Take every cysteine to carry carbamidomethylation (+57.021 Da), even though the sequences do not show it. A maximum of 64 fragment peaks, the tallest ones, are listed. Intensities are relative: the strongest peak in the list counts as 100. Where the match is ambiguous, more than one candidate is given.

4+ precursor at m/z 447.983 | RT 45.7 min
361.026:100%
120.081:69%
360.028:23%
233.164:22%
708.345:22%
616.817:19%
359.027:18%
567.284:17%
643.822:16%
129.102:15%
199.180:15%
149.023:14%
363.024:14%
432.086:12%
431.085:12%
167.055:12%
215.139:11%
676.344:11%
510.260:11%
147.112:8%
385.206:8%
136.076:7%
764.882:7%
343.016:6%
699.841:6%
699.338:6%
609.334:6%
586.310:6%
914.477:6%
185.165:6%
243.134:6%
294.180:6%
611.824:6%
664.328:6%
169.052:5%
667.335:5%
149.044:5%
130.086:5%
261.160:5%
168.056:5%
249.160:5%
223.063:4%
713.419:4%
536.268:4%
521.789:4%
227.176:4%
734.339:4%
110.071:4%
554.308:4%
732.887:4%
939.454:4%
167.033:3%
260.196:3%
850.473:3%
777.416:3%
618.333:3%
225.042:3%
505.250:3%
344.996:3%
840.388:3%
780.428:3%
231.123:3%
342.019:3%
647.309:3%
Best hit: FLLEDEKHIQEM(+15.99)LK
Assignment confidence: 99%
Explained intensity: 41%
Bonds covered: 11 of 13
Species: Homo sapiens
Residues whose order the peaks leave open: F1-L2, E11-M12
Peak identities: 147.112 y1; 260.196 y2; 536.268 y4; 664.328 y5; 777.416 y6; 914.477 y7; 521.789 y8(2+); 586.310 y9(2+); 643.822 y10(2+); 708.345 y11(2+); 764.882 y12(2+); 510.260 y12(3+); 261.160 b2; 129.102 y1-H2O; 130.086 y1-NH3; 647.309 y5-NH3; 713.419 y6-CH4SO; 850.473 y7-CH4SO; 554.308 y9-CH4SO(2+); 611.824 y10-CH4SO(2+); 676.344 y11-CH4SO(2+); 699.338 y11-H2O(2+); 732.887 y12-CH4SO(2+); 233.164 a2; 110.071 imm. H; 120.081 imm. F; 699.841 y11-H2O(2+)+i

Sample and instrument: The sample was taken from Homo sapiens. Digested with trypsin. Peptides were fragmented with HCD.